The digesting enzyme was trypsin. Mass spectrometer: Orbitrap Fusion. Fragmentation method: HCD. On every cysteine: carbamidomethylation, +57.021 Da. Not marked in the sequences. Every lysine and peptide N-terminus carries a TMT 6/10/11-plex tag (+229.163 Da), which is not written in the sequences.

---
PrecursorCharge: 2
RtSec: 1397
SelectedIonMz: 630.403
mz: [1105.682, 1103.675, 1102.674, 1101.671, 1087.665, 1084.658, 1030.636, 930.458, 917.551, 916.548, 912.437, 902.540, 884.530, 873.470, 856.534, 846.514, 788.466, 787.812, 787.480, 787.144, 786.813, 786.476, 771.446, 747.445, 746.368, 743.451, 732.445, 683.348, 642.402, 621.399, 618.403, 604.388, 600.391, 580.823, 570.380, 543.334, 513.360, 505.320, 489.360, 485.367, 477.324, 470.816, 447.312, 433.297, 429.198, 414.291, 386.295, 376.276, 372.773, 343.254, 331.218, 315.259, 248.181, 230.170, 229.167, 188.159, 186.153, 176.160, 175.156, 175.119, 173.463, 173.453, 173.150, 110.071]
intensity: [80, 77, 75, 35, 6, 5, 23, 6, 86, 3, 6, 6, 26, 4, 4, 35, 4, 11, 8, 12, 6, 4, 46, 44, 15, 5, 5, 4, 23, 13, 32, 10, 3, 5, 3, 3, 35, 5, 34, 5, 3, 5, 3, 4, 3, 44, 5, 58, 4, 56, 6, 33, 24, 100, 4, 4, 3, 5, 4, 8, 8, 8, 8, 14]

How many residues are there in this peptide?
It has 7 residues.

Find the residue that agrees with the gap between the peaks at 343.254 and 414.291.
Here the gap is 71.037, a match for alanine (A) with its residue mass of 71.037.

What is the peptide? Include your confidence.
IAVEEIK
Confidence in the match: 99%

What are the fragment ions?
376.276  y1
489.360  y2
618.403  y3
747.445  y4
846.514  y5
917.551  y6
343.254  b1
414.291  b2
513.360  b3
642.402  b4
771.446  b5
884.530  b6
600.391  y3-H2O
315.259  a1
386.295  a2
485.367  a3
743.451  a5
856.534  a6
621.399  parent-H2O++
429.198  int. AVEE
230.170  intact tag